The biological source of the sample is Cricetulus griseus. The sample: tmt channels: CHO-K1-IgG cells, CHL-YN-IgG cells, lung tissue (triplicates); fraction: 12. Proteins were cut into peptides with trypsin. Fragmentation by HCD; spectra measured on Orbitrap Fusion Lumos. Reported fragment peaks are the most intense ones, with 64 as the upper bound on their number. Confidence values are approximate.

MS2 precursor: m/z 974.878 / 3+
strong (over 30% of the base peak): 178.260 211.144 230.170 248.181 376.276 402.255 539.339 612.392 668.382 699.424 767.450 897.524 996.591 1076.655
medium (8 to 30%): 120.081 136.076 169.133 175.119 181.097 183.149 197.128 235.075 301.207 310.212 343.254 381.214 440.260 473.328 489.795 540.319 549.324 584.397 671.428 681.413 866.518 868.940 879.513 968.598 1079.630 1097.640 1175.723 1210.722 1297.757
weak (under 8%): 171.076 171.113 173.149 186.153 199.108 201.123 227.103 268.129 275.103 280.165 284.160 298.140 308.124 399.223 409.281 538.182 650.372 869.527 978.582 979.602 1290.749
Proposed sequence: [TMT6plex]-ATPLSPTVTLSM[Oxidation]STDVPLVVEYK[TMT6plex]
Confidence: firm
Other possibilities: none
Elemental formula: C126[13C]8H222N26[15N]2O41S | Theoretical neutral mass: 2921.6077 Da | Backbone bonds with an ion: 18 of 22 | Organism: Cricetulus griseus | Neutral mass: 2921.612 Da | Stretches of unproven order: P3-L4, P6-T7, M12-T14
Annotation:
imm(Y) 136.076
internal-VP-CO 169.133
internal-TP-CO 171.113
internal-TP-H2O 181.097
internal-PL-CO 183.149
internal-VP 197.128
internal-TP 199.108
internal-LS 201.123
internal-PL 211.144
cleaved tag 230.170
internal-SM[Oxidation] 235.075
b1 301.207
internal-VPL 310.212
y1 376.276
internal-TPLS 399.223
b2 402.255
internal-VPLV 409.281
y2 539.339
a4 584.397
b4 612.392
y3-H2O 650.372
y3 668.382
a5 671.428
b5-H2O 681.413
b5 699.424
y4 767.450
y5 866.518
a7 869.527
b7-H2O 879.513
b7 897.524
a8 968.598
b8-H2O 978.582
y6 979.602
b8 996.591
y7 1076.655
b9-H2O 1079.630
b9 1097.640
y8 1175.723
b10 1210.722
y9 1290.749
b11 1297.757